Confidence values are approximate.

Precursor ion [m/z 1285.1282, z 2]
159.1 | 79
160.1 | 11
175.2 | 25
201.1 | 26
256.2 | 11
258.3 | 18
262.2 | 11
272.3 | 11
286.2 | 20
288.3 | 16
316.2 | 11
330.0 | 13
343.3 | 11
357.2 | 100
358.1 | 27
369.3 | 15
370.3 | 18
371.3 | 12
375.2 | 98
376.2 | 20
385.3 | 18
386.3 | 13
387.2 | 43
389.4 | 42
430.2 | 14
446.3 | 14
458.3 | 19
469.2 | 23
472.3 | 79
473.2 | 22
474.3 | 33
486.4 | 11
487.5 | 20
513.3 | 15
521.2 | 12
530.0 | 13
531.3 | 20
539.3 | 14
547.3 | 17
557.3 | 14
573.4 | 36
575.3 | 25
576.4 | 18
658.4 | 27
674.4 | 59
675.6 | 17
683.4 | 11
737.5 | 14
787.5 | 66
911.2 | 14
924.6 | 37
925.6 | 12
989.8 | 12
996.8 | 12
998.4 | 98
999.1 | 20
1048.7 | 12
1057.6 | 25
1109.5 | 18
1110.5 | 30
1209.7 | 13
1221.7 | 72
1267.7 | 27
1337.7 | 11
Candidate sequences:
#1 STWVTPSAESADEVNAHLTTPLSR, probability 0.95
Calculated monoisotopic mass: 2568.2456 Da
Precursor error: -1.5 ppm
Cleavages seen: 12 of 23
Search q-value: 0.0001
Ion assignments: 357.2 [b3-18] | 998.4 [y19(2+)] | 375.2 [b3] | 159.1 [imm(W)] | 472.3 [y4] | 787.5 [y7] | 674.4 [y6] | 924.6 [y8] | 573.4 [y5] | 474.3 [b4] | 358.1 [b3-18 13C] | 575.3 [b5] | 175.2 [y1] | 473.2 [y4 13C] | 376.2 [b3 13C] | 999.1 [b19(2+)] | 1109.5 [y10] | 675.6 [y6 13C] | 547.3 [a5] | 557.3 [b5-18] | 446.3 [a4] | 925.6 [y8 13C] | 1048.7 [y20(2+)] | 262.2 [y2] | 1337.7 [y12]

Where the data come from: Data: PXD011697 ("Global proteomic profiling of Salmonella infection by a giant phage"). The sample under study is from Salmonella phage SPN3US. Peptides were produced with trypsin as the protease. Mass spectrometer: Orbitrap Fusion Lumos. Fragments were measured at unit resolution, so match them within 0.5 m/z.